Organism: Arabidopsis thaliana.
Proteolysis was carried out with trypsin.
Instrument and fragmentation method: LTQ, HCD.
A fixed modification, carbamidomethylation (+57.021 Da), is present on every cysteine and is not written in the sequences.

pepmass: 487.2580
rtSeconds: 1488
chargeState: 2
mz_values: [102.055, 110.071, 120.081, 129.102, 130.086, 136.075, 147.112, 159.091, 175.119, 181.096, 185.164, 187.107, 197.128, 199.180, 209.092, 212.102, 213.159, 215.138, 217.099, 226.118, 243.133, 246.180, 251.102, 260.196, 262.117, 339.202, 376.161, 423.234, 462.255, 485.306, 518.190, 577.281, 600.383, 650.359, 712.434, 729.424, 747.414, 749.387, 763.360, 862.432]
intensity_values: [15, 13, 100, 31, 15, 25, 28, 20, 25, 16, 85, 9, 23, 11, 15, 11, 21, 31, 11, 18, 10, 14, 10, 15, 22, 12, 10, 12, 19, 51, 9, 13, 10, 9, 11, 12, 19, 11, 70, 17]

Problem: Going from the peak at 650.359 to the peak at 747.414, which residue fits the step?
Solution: The distance between the peaks is 97.055, which fits the residue mass of proline (P), 97.053.

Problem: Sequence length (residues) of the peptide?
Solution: The peptide is 8 residues long.

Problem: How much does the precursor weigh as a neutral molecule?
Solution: 972.501 Da, where the mass equals 2 times (m/z − 1.00728).

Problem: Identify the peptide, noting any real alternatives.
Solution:
  EPPNLTFR [98%]

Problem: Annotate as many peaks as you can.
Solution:
175.119: y1
423.234: y3
650.359: y5
747.414: y6
209.092: b2-H2O
102.055: a1
120.081: imm(F)

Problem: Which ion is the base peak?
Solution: The peak at m/z 120.081 comes from imm(F), that is, the immonium ion of phenylalanine.

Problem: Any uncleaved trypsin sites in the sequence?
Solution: None were missed.

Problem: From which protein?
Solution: Developmentally-regulated G-protein 3 (DRG3, Q9SVA6), residues 176 to 183.